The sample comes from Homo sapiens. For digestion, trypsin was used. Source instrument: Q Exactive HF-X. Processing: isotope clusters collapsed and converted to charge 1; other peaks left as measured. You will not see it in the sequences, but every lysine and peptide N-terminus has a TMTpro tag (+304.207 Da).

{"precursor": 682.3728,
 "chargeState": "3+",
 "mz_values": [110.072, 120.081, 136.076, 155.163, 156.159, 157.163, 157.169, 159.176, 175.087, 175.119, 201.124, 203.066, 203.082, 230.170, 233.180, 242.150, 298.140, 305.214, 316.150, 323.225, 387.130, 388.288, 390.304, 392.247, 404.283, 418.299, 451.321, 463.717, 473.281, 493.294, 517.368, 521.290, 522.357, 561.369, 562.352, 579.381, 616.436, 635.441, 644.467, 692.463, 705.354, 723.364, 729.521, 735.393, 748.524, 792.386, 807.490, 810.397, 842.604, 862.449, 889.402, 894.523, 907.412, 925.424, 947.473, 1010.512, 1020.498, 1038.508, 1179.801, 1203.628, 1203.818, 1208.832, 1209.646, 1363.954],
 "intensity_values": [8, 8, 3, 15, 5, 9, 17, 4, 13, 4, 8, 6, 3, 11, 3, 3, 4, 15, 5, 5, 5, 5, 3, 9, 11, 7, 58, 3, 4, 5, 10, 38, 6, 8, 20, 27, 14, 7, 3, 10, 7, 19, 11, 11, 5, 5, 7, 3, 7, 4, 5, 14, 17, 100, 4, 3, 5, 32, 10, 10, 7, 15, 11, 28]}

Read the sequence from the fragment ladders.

With m/z 682.3728 and charge 3+, the precursor has a neutral mass of 2044.097 Da.

Start at 19.018 (water plus a proton) and follow the y series from the C-terminus:
y1 451.321: +432.303 = K(+304.21)
y2 579.381: +128.060 = Q
y3 692.463: +113.082 = L/I
y4 807.490: +115.027 = D
y5 894.523: +87.033 = S
From the last y ion to the intact peptide (MH+): 1150.58 = unidentified residues

b fragments, read from the N-terminus, starting with one proton (1.007):
b1 392.247: +391.240 = S with the terminal +304.21
b2 521.290: +129.043 = E
b? 723.364: +202.074 = possibly A + M, or C + V, or D + S
b? 810.397: +87.033 = S
b? 925.424: +115.027 = D
b? 1038.508: +113.084 = L/I

Across the two ladders, b 1038.508 to the complement of y 894.523: 113.08 = L/I

So far the sequence reads SE{202.074}SDLLSDLQK, with masses in place of the unread parts. Mass does not tell L from I, so L stands for either.

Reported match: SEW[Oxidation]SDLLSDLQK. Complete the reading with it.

202.074 Da is W[Oxidation], whose residues add up to 202.074.
Calculated mass 2044.097 Da; observed 2044.097 Da.

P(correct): 90%
Fragment ions:
201.124  LS internal
203.066  SD internal
242.150  LQ internal
298.140  SDL-H2O internal
305.214  intact tag
316.150  SDL internal
392.247  b1+
451.321  y1+
493.294  a2+
521.290  b2+
561.369  y2-H2O+
562.352  y2-NH3+
579.381  y2+
692.463  y3+
705.354  b3-H2O+
723.364  b3+
792.386  b4-H2O+
807.490  y4+
810.397  b4+
894.523  y5+
907.412  b5-H2O+
925.424  b5+
1010.512  a6+
1020.498  b6-H2O+
1038.508  b6+